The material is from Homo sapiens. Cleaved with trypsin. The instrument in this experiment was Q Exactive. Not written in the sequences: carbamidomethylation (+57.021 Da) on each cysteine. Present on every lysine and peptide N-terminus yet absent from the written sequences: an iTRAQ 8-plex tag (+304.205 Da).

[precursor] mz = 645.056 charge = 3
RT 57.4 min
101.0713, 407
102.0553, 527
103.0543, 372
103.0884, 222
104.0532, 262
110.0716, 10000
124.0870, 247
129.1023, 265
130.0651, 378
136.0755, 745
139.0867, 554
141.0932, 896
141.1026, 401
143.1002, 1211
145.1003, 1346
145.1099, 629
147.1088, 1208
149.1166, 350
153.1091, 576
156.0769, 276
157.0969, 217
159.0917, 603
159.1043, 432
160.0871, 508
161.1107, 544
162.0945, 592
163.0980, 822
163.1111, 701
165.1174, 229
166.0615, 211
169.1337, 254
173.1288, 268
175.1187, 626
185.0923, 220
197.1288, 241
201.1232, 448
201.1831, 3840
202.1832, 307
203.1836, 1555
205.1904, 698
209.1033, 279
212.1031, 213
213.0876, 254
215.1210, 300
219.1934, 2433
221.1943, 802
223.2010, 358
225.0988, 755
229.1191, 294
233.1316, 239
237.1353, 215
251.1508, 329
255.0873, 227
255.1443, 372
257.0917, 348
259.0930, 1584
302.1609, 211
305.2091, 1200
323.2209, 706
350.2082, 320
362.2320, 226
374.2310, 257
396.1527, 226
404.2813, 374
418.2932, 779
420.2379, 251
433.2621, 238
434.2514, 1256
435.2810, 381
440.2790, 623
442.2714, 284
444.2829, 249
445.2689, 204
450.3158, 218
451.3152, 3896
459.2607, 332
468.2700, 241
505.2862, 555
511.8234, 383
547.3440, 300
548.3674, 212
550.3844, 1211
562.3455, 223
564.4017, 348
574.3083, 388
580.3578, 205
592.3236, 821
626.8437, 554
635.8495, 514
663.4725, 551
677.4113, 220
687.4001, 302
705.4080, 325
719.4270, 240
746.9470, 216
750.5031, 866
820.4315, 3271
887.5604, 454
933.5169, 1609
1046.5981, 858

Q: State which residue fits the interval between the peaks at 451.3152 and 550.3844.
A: Subtraction gives 99.0692, which matches the residue mass of valine (V) (99.0684).

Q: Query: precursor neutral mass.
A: With 1.00728 as the proton mass, (m/z − 1.00728) × 3 = 1932.146 Da.

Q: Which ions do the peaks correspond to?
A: 102.0553 = Imm-E; 110.0716 = Imm-H; 173.1288 = int SI-CO; 201.1232 = int SI; 225.0988 = int HS; 229.1191 = int ID; 251.1508 = int LH; 305.2091 = tag ion; 434.2514 = b1+; 435.2810 = y5-H2O++; 444.2829 = y5++; 451.3152 = y1+; 505.2862 = b2+; 548.3674 = y7-H2O++; 550.3844 = y2+; 574.3083 = b3-H2O+; 592.3236 = b3+; 626.8437 = b9-H2O++; 635.8495 = b9++; 663.4725 = y3+; 677.4113 = a4+; 687.4001 = b4-H2O+; 705.4080 = b4+; 750.5031 = y4+; 820.4315 = b5+; 887.5604 = y5+; 933.5169 = b6+; 1046.5981 = b7+

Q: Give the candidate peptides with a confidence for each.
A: EASIDILHSIVK
Conf.: 0.99

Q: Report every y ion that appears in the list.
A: y1, y2, y3, y4 and y5.

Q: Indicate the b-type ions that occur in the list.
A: b1, b2, b3, b4, b5, b6, b7 and b9.